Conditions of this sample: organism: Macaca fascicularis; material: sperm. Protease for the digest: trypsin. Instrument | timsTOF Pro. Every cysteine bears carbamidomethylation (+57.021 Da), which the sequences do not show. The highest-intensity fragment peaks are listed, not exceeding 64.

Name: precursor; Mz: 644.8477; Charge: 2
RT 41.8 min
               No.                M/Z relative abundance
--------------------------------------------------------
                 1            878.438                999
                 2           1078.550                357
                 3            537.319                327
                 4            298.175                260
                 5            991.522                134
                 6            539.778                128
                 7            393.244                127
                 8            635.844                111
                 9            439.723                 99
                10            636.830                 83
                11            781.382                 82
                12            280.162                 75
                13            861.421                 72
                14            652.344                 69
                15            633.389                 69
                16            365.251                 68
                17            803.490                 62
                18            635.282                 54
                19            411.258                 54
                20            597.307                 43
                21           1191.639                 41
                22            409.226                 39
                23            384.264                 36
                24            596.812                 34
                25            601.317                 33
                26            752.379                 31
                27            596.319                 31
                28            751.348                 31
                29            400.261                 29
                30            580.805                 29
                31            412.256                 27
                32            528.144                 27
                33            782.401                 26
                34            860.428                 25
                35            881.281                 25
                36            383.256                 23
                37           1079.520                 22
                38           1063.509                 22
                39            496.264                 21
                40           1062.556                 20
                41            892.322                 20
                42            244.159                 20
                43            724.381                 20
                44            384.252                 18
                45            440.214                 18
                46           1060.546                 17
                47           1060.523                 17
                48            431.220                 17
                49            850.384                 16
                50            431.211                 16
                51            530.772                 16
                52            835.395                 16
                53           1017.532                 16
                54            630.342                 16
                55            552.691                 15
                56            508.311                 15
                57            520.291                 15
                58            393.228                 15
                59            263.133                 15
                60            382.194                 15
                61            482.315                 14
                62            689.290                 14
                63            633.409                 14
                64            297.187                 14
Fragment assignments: 878.44 = y7, 1078.55 = y9, 537.32 = y4, 298.18 = b3, 991.52 = y8, 539.78 = y9^2, 393.24 = b4-H2O, 635.84 = precursor-H2O^2, 439.72 = y7^2, 781.38 = y6, 280.16 = b3-H2O, 861.42 = y7-NH3, 652.34 = y5, 635.28 = int PEDHR, 411.26 = b4, 1191.64 = y10, 752.38 = b7, 596.32 = y10^2, 400.26 = y3, 860.43 = y7-H2O, 496.26 = y8^2, 244.16 = y2, 724.38 = a7, 1060.55 = y9-H2O, 431.21 = y7-NH3^2, 530.77 = y9-H2O^2, 508.31 = b5, 520.29 = y4-NH3, 382.19 = y6-H2O^2
Proposed peptide: PISLPEDHRPK (99%)
Mods: none | Elemental formula: C57H93N17O17 | Monoisotopic mass: 1287.6935 Da | Backbone bonds with an ion: 9 of 10 | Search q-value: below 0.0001 | Observed mass: 1287.681 Da | Peptide ends: one end was not made by the enzyme | Order not fixed by the main ion series: P10-K11